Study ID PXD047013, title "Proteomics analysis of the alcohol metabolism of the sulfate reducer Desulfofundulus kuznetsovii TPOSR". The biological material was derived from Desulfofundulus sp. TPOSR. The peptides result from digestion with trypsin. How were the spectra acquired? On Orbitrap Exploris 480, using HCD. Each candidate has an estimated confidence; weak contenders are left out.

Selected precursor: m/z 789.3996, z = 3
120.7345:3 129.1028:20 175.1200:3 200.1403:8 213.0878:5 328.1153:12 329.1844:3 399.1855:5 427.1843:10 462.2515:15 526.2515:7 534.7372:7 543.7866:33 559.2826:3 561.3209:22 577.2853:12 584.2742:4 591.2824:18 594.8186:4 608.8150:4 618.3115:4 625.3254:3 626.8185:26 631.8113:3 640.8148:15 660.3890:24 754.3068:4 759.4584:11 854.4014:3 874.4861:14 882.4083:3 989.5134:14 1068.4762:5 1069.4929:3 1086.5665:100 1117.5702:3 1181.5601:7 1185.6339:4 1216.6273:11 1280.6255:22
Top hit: AKEYM[Oxidation]DKGELVPDDVVVGMVR
Chance of being right: 0.99
PTMs: oxidation on M5
Molecular formula: C102H168N26O34S2
Monoisotopic mass: 2365.1658 Da
Error: +4.7 ppm
Share of listed intensity explained: 80%
Cleavages seen: 14 of 20
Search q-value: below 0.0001
Protein match: Adenylate kinase (adk, A0A1M6DJV5)
Position in protein: 49-69
Stretches of unproven order: A1-K2, Y4-D6, G8-E9, G18-V20
Peak annotations:
175.12 → y1
200.14 → b2
213.09 → internal PD
328.12 → internal PDD
329.18 → b3
427.18 → internal VPDD
462.25 → y4
526.25 → internal PDDVV
534.74 → b9 2+
543.79 → y10 2+
561.32 → y5
591.28 → b10 2+
625.33 → internal PDDVVV
631.81 → b11-H2O 2+
640.81 → b11 2+
660.39 → y6
754.31 → b6
759.46 → y7
874.49 → y8
882.41 → b7
989.51 → y9
1068.48 → b9
1086.57 → y10
1181.56 → b10
1185.63 → y11
1216.63 → b11-CH4SO
1280.63 → b11